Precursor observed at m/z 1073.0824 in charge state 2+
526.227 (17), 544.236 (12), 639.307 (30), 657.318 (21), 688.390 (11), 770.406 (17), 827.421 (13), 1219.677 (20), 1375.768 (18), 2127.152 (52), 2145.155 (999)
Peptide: (+42.01)-VNNSSLIGVGYTQTLRPGVK
Match confidence: long shot, 35%
Alternative assignments: nothing close
Peak assignments:
526.227 b5-H2O
544.236 b5
639.307 b6-H2O
657.318 b6
688.390 y13 2+
770.406 b7
827.421 b8
1219.677 y11
1375.768 y13
2145.155 p

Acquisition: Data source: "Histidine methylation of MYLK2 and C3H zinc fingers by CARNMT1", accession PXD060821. The study covers Caenorhabditis elegans and Homo sapiens. Conditions of this sample: strain: Flp-In T-REx 293 (HEK293-derived). Cleaved with trypsin. Recorded on timsTOF Pro.